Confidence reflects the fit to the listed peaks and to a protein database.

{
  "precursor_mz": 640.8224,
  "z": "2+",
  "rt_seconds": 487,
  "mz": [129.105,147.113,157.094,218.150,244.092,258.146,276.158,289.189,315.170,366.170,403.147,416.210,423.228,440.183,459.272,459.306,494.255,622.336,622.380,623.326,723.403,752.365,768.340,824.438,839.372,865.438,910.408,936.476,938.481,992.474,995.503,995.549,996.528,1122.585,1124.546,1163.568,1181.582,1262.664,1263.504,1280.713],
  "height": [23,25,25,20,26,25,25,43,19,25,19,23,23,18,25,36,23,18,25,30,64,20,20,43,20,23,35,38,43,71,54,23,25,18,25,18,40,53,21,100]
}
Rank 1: VGEGNTTYGLAAK
Match probability: 0.90
Elemental formula: C55H89N15O20; Precursor mass error: -8.3 ppm; Cleavages seen: 9 of 12; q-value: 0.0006; Protein match: Voltage-dependent anion-selective channel (A0A0K0EJG1); Residues: 212-224; Protein's organism: Strongyloides stercoralis; Stretches of unproven order: T7-L10
Annotation: y1 at 147.113 | y2 at 218.150 | y3 at 289.189 | y7 at 723.403 | y8 at 824.438 | y9 at 938.481 | y10 at 995.503 | y11 at 1124.546 | y12 at 1181.582 | b10 at 992.474 | y12-H2O at 1163.568 | b5-NH3 at 440.183 | a3 at 258.146 | int GEG at 244.092

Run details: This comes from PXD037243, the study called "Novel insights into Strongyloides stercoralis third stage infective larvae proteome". This sample is of Strongyloides stercoralis origin. The study characterises the proteome of Strongyloides stercoralis infective third-stage larvae (iL3) cultured from the stool of an infected person. Identified proteins were annotated by GO and InterPro terms and screened for low homology and predicted B-cell epitopes to propose serodiagnostic candidates. There is no comparison between conditions. Sample conditions: material: infective third-stage larvae (iL3); time: 3 days agar plate culture; extract: RapiGest SF in TEAB lysate, tryptic digest. Proteins were subjected to digestion with trypsin. The experiment used TripleTOF 5600 as its mass spectrometer.